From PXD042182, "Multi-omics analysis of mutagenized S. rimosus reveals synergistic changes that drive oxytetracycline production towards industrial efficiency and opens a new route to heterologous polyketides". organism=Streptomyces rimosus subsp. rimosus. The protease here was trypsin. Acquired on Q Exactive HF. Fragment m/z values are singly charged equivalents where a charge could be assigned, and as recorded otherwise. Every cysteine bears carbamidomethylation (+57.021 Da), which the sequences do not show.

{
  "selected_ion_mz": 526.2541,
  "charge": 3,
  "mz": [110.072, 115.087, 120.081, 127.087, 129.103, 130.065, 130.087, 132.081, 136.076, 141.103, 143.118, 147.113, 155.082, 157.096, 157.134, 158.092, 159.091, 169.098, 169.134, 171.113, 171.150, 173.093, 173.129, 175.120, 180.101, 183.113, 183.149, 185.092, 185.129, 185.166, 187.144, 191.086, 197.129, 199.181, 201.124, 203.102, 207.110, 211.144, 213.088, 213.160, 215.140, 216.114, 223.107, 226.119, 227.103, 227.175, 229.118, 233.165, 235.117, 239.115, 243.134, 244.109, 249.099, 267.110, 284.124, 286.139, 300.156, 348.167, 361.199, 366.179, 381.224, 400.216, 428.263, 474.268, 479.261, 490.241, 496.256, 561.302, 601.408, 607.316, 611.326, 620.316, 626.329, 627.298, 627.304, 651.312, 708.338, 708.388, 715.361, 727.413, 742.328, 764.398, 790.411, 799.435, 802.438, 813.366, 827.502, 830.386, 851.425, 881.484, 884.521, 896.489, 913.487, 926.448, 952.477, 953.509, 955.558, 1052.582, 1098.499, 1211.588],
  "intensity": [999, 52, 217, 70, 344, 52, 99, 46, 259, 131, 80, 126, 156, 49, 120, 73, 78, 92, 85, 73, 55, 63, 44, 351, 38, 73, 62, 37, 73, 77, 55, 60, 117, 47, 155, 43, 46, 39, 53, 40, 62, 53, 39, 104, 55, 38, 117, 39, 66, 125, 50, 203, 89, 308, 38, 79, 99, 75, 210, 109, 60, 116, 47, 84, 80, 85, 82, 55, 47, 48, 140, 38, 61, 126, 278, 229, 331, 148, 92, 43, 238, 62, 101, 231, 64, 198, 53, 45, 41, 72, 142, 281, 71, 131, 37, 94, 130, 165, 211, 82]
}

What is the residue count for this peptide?
Length: 13 residues.

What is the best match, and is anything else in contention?
HEVIGDLADHEWR (near certain)

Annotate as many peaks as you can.
110.072 immonium H; 158.092 y1-NH3+; 159.091 immonium W; 175.120 y1+; 239.115 a2+; 249.099 b2-H2O+; 267.110 b2+; 286.139 internal IGD; 300.156 internal DLA; 348.167 b3-H2O+; 361.199 y2+; 366.179 b3+; 479.261 b4+; 490.241 y3+; 627.298 y4+; 651.312 b6+; 742.328 y5+; 764.398 b7+; 813.366 y6+; 926.448 y7+; 1098.499 y9+; 1211.588 y10+

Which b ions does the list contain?
b2, b3, b4, b6 and b7.

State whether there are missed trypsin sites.
None were missed.

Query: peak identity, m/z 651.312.
m/z 651.312 is identified as b6+, representing the first 6 residues (HEVIGD), charge 1+.